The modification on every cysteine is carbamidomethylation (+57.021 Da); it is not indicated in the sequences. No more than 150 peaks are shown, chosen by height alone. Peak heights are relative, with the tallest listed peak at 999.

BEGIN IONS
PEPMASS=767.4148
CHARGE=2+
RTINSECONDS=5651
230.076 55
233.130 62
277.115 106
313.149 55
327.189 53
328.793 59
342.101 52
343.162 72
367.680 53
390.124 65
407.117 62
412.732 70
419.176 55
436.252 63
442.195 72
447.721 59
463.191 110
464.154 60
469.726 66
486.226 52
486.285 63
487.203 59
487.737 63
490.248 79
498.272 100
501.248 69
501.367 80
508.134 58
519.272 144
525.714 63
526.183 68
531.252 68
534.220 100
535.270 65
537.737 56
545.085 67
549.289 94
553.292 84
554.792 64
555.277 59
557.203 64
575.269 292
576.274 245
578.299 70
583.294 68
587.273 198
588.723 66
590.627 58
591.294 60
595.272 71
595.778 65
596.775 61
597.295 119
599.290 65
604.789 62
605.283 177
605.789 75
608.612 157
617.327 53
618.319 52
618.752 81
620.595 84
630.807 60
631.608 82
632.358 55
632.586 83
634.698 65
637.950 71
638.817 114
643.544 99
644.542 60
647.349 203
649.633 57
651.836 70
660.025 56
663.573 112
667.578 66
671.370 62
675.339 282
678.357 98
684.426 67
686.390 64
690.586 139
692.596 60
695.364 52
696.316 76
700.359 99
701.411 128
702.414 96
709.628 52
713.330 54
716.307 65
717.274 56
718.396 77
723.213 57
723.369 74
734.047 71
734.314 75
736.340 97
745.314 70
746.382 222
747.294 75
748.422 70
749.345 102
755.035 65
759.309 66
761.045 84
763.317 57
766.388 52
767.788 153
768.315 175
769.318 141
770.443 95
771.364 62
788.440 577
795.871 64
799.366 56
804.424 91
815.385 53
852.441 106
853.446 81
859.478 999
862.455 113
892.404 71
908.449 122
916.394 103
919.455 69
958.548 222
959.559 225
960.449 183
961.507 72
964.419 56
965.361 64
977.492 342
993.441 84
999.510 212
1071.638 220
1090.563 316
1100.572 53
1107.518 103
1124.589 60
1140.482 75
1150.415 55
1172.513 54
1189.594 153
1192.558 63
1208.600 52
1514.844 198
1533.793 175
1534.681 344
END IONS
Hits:
  FEWLVASAEQLLK: confident
Formula: C73H112N16O20
Error: -5.8 ppm
Cleavages seen: 6 of 12
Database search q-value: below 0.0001
From protein: Dipeptidyl peptidase 3 (DPP3, A0AAA9T7D8)
Location: 363-375
Order not shown by the fragments: F1-E2, A8-K13
Peak identities:
277.115,b2
463.191,b3
647.349,a5
675.339,b5
701.411,y6
702.414,y6 M+1
746.382,b6
788.440,y7
859.478,y8
958.548,y9
959.559,y9 M+1
1071.638,y10

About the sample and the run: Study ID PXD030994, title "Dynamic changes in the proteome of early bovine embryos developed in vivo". Organism: Bos taurus. Recorded for this sample: strain: Holstein (donor dams); material: pooled embryos; setting: developed in vivo; time: blastocyst. Enzyme: trypsin. MS/MS acquired on timsTOF Pro.